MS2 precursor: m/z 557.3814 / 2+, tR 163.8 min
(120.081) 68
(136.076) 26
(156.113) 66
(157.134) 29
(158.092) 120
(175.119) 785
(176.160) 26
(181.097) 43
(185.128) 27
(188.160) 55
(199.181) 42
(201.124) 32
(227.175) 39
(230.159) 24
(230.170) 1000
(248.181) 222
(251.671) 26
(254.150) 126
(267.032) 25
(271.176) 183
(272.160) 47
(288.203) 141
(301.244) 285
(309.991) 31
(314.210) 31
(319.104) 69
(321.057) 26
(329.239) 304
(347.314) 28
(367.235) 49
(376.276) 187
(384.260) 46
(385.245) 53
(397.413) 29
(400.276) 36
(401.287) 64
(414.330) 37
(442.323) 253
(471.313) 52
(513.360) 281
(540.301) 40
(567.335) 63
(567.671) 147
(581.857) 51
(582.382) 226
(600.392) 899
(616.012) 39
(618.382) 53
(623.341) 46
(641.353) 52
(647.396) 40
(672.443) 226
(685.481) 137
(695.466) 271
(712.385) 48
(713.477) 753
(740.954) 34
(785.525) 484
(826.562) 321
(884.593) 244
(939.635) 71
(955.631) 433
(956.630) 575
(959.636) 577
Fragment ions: 175.119: y1 | 288.203: y2 | 401.287: y3 | 672.443: y6 | 785.525: y7 | 329.239: b1 | 442.323: b2 | 513.360: b3 | 600.392: b4 | 713.477: b5 | 826.562: b6 | 158.092: y1-17 | 271.176: y2-17 | 384.260: y3-17 | 582.382: b4-18 | 695.466: b5-18 | 301.244: a1 | 414.330: a2 | 685.481: a5 | 157.134: internal LA-28 | 185.128: internal LA | 199.181: internal LI-28 | 201.124: internal SL | 227.175: internal LI | 254.150: internal LAS-18 | 272.160: internal LAS | 314.210: internal SLI | 385.245: internal LASL | 230.170: tag ion
Possible sequences:
* [TMT6plex]-VLASLIIR 0.99
Mods: a TMT 6/10/11-plex tag on the N-terminus | Theoretical neutral mass: 1112.7484 Da | Bonds covered: 7 of 7 | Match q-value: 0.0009 | Source protein: DNA repair protein RAD50 (RAD50, Q92878) | Residues: 1207-1214 | Order not fixed by the main ion series: none

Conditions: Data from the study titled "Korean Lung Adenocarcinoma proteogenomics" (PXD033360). Sample: Homo sapiens. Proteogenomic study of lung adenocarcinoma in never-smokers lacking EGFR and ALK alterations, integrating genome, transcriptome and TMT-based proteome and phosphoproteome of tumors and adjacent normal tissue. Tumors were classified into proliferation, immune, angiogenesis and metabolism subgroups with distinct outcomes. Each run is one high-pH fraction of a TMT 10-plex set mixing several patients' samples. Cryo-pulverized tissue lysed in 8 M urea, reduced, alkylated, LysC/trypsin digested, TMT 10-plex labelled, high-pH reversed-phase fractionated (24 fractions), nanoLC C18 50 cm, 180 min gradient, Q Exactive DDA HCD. Sample conditions: material: lung tissue; clinical group: never-smoker lung adenocarcinoma without EGFR or ALK alteration; extract: tryptic peptides, high-pH reversed-phase fraction, global proteome; fraction: 12. Peptides were produced with trypsin as the protease. For these measurements the instrument was Q Exactive and fragmentation was done by HCD.